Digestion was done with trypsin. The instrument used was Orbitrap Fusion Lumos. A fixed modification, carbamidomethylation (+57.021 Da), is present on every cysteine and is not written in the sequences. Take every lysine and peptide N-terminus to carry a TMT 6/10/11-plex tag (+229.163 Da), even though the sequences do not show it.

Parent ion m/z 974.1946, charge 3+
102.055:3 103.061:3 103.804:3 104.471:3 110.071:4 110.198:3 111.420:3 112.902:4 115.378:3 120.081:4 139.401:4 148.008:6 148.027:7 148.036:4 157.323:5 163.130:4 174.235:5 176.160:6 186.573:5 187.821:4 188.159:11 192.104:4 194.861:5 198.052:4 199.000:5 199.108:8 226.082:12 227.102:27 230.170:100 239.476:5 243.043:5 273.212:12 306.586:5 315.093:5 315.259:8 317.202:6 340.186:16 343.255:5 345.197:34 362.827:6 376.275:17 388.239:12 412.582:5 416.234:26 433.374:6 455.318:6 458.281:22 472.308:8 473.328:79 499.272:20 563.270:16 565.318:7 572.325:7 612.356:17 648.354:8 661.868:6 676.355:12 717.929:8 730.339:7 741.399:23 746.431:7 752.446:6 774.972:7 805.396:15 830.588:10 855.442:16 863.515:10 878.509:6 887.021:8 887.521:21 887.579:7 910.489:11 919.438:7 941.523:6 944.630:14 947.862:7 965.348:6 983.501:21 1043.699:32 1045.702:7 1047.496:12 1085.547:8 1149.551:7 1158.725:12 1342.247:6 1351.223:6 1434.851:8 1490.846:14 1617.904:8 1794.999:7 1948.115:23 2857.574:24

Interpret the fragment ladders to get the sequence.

The precursor m/z of 974.1946 at charge 3+ translates to a neutral mass of 2919.562 Da.

y series (read from the C-terminus; start 19.018, water plus a proton):
y1 376.275: +357.257 = K(+229.16)
y2 473.328: +97.053 = P
y3 830.588: +357.260 = K(+229.16)
y4 944.630: +114.042 = N
y5 1043.699: +99.069 = V
y6 1158.725: +115.026 = D
The gap from the last y ion to the whole peptide (MH+) is 1761.84, which corresponds to a gap, not read here

b series, N-terminal residue first, counted from a proton (1.007):
b1 345.197: +344.190 = D with the terminal +229.16
b2 416.234: +71.037 = A
b3 563.270: +147.036 = M(+15.99)
b4 676.355: +113.085 = L/I
b5 805.396: +129.041 = E
b6 919.438: +114.042 = N
b7 1047.496: +128.058 = Q

From b 1047.496, y 1158.725 and the neutral mass: 715.36 = a gap, not read here

Combined: DAM[Oxidation]LENQ<gap 715.36>DVNKPK. These steps give only the mass of each gap. Each L may be isoleucine.

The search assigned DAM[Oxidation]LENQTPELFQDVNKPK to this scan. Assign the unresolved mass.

The gap of 715.36 is TPELFQ, calculated 715.354.
Total: 2919.562 Da calculated, 2919.562 Da from the precursor.

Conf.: 99%
Labelled peaks: 102.06 (imm. E); 120.08 (imm. F); 230.17 (whole tag); 317.20 (a1); 340.19 (internal PEL); 345.20 (b1); 376.28 (y1); 388.24 (a2); 416.23 (b2); 455.32 (y2-H2O); 473.33 (y2); 499.27 (b3-CH4SO); 563.27 (b3); 612.36 (b4-CH4SO); 676.36 (b4); 730.34 (internal PELFQD); 741.40 (b5-CH4SO); 805.40 (b5); 830.59 (y3); 855.44 (b6-CH4SO); 878.51 (y11-NH3 2+); 887.02 (y11 2+); 919.44 (b6); 944.63 (y4); 983.50 (b7-CH4SO); 1043.70 (y5); 1047.50 (b7); 1158.73 (y6)